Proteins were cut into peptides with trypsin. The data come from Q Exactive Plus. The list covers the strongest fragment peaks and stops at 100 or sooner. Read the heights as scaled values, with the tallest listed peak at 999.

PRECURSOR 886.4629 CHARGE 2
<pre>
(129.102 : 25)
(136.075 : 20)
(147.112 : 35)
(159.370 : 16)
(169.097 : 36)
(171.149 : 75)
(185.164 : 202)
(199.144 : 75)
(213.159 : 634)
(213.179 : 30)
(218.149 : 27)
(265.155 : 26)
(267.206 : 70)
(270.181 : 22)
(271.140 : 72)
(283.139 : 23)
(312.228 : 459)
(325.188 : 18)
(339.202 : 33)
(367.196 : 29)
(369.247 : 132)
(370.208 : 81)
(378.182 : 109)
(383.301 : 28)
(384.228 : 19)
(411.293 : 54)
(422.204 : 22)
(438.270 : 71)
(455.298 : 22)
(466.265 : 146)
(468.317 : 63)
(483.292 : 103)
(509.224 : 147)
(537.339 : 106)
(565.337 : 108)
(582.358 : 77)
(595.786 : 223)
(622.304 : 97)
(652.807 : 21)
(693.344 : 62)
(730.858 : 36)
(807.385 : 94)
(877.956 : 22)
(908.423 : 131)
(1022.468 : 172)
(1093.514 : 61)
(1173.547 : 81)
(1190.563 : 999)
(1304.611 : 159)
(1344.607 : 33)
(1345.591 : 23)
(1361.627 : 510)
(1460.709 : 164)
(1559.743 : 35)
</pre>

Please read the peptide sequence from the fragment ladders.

The precursor ion at m/z 886.4629 carries charge 2+, so its neutral mass is 1770.911 Da.

y series, C-terminal end first, starting from the mass of water plus a proton (19.018):
y1 147.112: +128.094 = K
y2 218.149: +71.037 = A
y3 378.182: +160.033 = C(+57.02)
y4 509.224: +131.042 = M
y5 622.304: +113.080 = L/I
y6 693.344: +71.040 = A
y7 807.385: +114.041 = N
y8 908.423: +101.038 = T
y9 1022.468: +114.045 = N
y10 1093.514: +71.046 = A
y11 1190.563: +97.049 = P
y12 1304.611: +114.048 = N
y13 1361.627: +57.016 = G
y14 1460.709: +99.082 = V
Between the last y ion and the whole peptide (MH+): 311.21 = a gap (residues unknown)

b ladder (N-terminus first), start = proton (1.007):
b2 213.159: +212.152 = tentatively L/I + V, order unknown
b3 312.228: +99.069 = V
b4 411.293: +99.065 = V
b5 468.317: +57.024 = G
b6 582.358: +114.041 = N

What the steps support is <gap 212.152>VVGNPANTNALMC[Carbamidomethyl]AK; they leave the rest open. L = Leu or Ile.

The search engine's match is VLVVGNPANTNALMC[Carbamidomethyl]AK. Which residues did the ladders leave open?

212.152 = VL (calculated 212.152)
Peptide mass: 1770.912 Da (calculated).

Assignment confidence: 99%
Annotated peaks:
129.10: y1-H2O
147.11: y1
169.10: PA internal
171.15: VV-CO internal
185.16: a2
199.14: VV internal
213.16: b2
218.15: y2
271.14: VGN internal
283.14: NPA internal
312.23: b3
369.25: LVVG internal
370.21: VVGN internal
378.18: y3
383.30: a4
411.29: b4
468.32: b5
509.22: y4
565.34: b6-NH3
582.36: b6
595.79: y11++
622.30: y5
652.81: y12++
693.34: y6
730.86: y14++
807.39: y7
877.96: precursor-NH3++
908.42: y8
1022.47: y9
1093.51: y10
1173.55: y11-NH3
1190.56: y11
1304.61: y12
1344.61: y13-NH3
1361.63: y13
1460.71: y14
1559.74: y15